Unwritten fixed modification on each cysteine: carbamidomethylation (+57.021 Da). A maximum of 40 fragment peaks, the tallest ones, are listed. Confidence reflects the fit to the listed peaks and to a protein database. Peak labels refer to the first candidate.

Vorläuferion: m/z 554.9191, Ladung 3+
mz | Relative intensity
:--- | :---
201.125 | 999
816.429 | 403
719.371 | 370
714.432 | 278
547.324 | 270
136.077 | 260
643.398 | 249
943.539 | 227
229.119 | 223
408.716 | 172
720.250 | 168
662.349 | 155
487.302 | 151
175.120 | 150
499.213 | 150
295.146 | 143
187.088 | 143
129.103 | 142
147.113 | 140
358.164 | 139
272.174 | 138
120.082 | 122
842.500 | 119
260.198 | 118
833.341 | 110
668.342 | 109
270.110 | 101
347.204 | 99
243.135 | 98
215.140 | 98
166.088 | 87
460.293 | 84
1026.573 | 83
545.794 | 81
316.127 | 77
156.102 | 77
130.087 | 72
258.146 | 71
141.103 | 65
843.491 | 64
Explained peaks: imm F 120.082, y1 175.120, a1 187.088, internal PGD 270.110, y3 347.204, y8^2 408.716, y4 460.293, b3 499.213, y5 547.324, y6 662.349, y7 719.371, y8 816.429
Ranking: {"[+27.9949]-WFHCSTPGDSLTAR": "55%", "WFHCS[+27.9949]TPGDSLTAR": "25%", "WFHCST[+27.9949]PGDSLTAR": "5%"}
The site of the modification is ambiguous.
Neutral mass: 1661.735 Da

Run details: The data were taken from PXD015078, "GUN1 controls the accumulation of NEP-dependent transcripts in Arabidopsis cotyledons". The sample analysed here came from Arabidopsis thaliana. Experimental condition: strain: Col-0; genotype: wild type; material: seedlings (cotyledons); treatment: lincomycin; time: 6 days after sowing; extract: soluble protein fraction. The protease used was trypsin. Instrument = Q Exactive.